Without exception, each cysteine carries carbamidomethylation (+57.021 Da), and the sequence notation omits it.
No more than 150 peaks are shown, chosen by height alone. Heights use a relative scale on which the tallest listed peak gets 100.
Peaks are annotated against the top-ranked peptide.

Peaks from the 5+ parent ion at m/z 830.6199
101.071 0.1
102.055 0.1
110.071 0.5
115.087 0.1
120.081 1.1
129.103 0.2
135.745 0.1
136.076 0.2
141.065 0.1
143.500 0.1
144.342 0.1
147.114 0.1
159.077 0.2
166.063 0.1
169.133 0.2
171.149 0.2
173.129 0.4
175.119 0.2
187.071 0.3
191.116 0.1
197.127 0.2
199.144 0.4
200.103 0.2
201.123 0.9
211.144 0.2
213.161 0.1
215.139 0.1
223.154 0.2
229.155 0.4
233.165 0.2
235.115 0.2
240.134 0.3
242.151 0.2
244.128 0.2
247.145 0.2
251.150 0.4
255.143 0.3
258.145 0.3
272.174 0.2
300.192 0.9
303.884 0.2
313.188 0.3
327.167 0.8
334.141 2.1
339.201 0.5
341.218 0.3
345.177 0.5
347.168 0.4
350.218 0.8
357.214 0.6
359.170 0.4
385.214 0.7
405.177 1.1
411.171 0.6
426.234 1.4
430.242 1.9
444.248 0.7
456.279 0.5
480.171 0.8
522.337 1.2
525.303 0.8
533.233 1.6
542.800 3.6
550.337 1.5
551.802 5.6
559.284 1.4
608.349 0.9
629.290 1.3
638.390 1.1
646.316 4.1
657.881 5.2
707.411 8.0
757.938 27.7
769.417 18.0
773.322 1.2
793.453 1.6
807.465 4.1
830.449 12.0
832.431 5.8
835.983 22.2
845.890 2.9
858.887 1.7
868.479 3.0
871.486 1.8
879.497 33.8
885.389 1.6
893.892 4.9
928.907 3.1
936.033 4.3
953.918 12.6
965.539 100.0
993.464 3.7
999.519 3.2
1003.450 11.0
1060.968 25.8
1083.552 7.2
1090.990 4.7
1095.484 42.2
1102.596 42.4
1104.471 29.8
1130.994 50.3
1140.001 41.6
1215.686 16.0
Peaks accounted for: 175.119 is y_1 +R, 272.174 is y_2 +P, 430.242 is y_4 +SA, 559.284 is y_5 +E, 769.417 is y_7 +PL, 385.214 is y_7²⁺, 868.479 is y_8 +V, 965.539 is y_9 +P, 1102.596 is y_10 +H, 551.802 is y_10²⁺, 1215.686 is y_11 +L, 608.349 is y_11²⁺, 657.881 is y_12²⁺ +V, 707.411 is y_13²⁺ +V, 757.938 is y_14²⁺ +T, 807.465 is y_15²⁺ +V, 835.983 is y_16²⁺ +G, 879.497 is y_17²⁺ +S, 936.033 is y_18²⁺ +L, 187.071 is b_2 +AD, 334.141 is b_3 +F, 405.177 is b_4 +A, 533.233 is b_5 +Q, 646.316 is b_6 +L, 845.890 is b_14²⁺, 953.918 is b_16²⁺ +SE, 1003.450 is b_17²⁺ +V, 1060.968 is b_18²⁺ +D, 1104.471 is b_19²⁺ +S, 1140.001 is b_20²⁺ +A, 255.143 is y_2-NH3, 426.234 is y_8-NH3²⁺, 542.800 is y_10-H2O²⁺, 629.290 is b_6-NH3, 1095.484 is b_19-H2O²⁺, 1130.994 is b_20-H2O²⁺, 159.077 is a_2, 169.133 is internal PV-CO, 171.149 is internal VV-CO, 173.129 is internal LS-CO, 197.127 is internal PV, 199.144 is internal VV, 200.103 is internal AQ, 201.123 is internal LS, 211.144 is internal PL, 213.161 is internal LV, 223.154 is internal LH-CO, 240.134 is internal LSG-H2O, 242.151 is internal QL, 244.128 is internal SGV, 251.150 is internal LH, 258.145 is internal LSG, 300.192 is internal VTV, 313.188 is internal AQL, 341.218 is internal QLV, 345.177 is internal SGVT, 347.168 is internal FAQ, 350.218 is internal VLH, 357.214 is internal LSGV, 101.071 is immonium Q, 102.055 is immonium E, 110.071 is immonium H, 120.081 is immonium F, 136.076 is immonium Y
Proposed sequence: ADFAQLVMDYNRHESEVDSALSGVTVVLHPVPLESAPR
Estimated confidence: confident
Close rivals: n/a
Chemical formula: C182H286N50O59S; Error: -0.1 ppm; Bonds covered: 26 of 37; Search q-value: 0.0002; Protein: glucose-1-phosphate adenylyltransferase (PPAR00522_LOCUS6179, A0A6U0V060); Observed mass: 4148.063 Da

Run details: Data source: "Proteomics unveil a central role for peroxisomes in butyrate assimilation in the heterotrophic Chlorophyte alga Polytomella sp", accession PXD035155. This sample is of Polytomella sp. SAG 198.80 origin. Proteolytic enzyme: trypsin. Instrument of acquisition: Q Exactive HF.